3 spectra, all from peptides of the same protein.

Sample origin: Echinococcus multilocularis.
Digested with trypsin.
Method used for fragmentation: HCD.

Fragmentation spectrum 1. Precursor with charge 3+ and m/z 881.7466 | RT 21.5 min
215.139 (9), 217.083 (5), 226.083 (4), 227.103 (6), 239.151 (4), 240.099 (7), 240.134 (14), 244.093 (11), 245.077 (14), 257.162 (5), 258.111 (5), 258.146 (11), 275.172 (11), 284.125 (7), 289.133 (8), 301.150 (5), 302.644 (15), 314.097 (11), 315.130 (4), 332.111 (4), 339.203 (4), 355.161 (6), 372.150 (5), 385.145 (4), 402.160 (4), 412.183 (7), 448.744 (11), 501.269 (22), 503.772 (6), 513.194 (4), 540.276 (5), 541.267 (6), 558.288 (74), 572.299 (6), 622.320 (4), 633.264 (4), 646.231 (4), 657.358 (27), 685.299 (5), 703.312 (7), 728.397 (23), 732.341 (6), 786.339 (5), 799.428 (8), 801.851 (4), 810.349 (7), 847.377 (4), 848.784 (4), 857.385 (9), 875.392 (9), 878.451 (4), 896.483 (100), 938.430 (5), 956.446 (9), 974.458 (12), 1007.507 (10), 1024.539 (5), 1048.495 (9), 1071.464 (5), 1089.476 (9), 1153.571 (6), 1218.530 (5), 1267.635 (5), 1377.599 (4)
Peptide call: ELC[Carbamidomethyl]KGDTAVDESANEQPAAVGPEQK
Confidence: 99%
Fragment ions: 215.139 a2 | 217.083 DT internal | 226.083 NE-H2O internal | 227.103 PE internal | 240.134 PAA internal | 244.093 NE internal | 245.077 DE internal | 257.162 y2-H2O | 258.146 y2-NH3 | 275.172 y2 | 284.125 GPE internal | 289.133 C[Carbamidomethyl]K internal | 301.150 KGD internal | 314.097 DES-H2O internal | 315.130 ANE internal | 332.111 DES internal | 339.203 PAAV internal | 355.161 EQP internal | 372.150 NEQ internal | 402.160 ESAN internal | 412.183 GPEQ internal | 448.744 y9++ | 501.269 y4 | 503.772 y10-H2O++ | 540.276 y5-H2O | 541.267 y5-NH3 | 558.288 y5 | 657.358 y6 | 685.299 b6-H2O | 703.312 b6 | 728.397 y7 | 786.339 b7-H2O | 799.428 y8 | 810.349 b15++ | 857.385 b8-H2O | 875.392 b8 | 896.483 y9 | 956.446 b9-H2O | 974.458 b9 | 1007.507 y10-NH3 | 1024.539 y10 | 1071.464 b10-H2O | 1089.476 b10 | 1153.571 y11 | 1218.530 b11 | 1267.635 y12

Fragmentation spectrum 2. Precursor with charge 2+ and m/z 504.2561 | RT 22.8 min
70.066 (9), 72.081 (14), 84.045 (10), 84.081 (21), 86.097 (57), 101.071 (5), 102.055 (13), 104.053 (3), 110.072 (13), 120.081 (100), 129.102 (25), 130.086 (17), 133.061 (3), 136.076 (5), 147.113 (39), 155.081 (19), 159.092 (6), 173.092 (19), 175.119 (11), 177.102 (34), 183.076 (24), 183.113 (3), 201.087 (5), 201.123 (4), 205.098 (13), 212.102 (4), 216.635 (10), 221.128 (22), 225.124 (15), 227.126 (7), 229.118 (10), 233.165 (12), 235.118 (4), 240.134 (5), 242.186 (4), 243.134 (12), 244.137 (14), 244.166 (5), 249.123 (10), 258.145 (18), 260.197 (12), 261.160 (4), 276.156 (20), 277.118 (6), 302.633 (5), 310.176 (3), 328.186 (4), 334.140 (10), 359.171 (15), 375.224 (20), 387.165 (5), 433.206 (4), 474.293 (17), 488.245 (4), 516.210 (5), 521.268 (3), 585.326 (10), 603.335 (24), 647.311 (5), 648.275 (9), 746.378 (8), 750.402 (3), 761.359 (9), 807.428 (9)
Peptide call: EAGFEVVEK
Confidence: 99%
Fragment ions: 72.081 immonium V | 84.045 immonium E-H2O | 84.081 immonium K-NH3 | 102.055 a1 | 120.081 immonium F | 129.102 y1-H2O | 130.086 y1-NH3 | 147.113 y1 | 173.092 a2 | 177.102 GF-CO internal | 183.076 b2-H2O | 201.087 b2 | 201.123 EV-CO internal | 205.098 GF internal | 229.118 EV internal | 249.123 FE-CO internal | 258.145 y2-H2O | 276.156 y2 | 277.118 FE internal | 310.176 EVV-H2O internal | 328.186 EVV internal | 334.140 GFE internal | 375.224 y3 | 387.165 b4-H2O | 433.206 GFEV internal | 474.293 y4 | 516.210 b5-H2O | 585.326 y5-H2O | 603.335 y5 | 750.402 y6 | 807.428 y7

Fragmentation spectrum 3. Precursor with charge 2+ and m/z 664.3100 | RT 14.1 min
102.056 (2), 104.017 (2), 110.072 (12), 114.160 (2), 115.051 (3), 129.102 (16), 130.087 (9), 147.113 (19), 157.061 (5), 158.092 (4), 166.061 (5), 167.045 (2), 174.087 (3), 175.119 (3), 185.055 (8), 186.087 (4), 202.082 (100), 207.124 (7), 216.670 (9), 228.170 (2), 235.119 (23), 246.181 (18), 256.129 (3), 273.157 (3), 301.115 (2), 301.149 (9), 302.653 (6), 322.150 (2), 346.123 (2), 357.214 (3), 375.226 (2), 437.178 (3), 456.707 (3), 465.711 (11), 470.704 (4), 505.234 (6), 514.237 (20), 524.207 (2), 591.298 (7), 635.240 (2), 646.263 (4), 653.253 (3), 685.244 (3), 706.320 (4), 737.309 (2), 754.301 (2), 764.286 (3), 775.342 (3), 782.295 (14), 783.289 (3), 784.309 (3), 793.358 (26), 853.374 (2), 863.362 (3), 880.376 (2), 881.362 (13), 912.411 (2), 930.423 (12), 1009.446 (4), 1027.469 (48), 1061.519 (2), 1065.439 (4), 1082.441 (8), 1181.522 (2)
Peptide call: SNVPHSDSEEVK
Confidence: 99%
Fragment ions: 102.056 immonium E | 110.072 immonium H | 129.102 y1-H2O | 130.087 y1-NH3 | 147.113 y1 | 174.087 a2 | 185.055 b2-NH3 | 202.082 b2 | 207.124 PH-CO internal | 228.170 y2-H2O | 235.119 PH internal | 246.181 y2 | 273.157 a3 | 301.149 b3 | 322.150 PHS internal | 346.123 SEE internal | 357.214 y3-H2O | 375.226 y3 | 437.178 PHSD internal | 456.707 y8-H2O++ | 465.711 y8++ | 505.234 y9-H2O++ | 514.237 y9++ | 524.207 PHSDS internal | 591.298 y5 | 653.253 PHSDSE internal | 706.320 y6 | 775.342 y7-H2O | 793.358 y7 | 912.411 y8-H2O | 930.423 y8 | 1009.446 y9-H2O | 1027.469 y9 | 1082.441 b10 | 1181.522 b11

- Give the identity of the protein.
  Expressed conserved protein (A0A068Y743).

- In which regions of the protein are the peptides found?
  EAGFEVVEK (121-129), SNVPHSDSEEVK (130-141), ELCKGDTAVDESANEQPAAVGPEQK (190-214).

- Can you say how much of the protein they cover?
  The coverage comes to 46 of 231 residues, or 20%.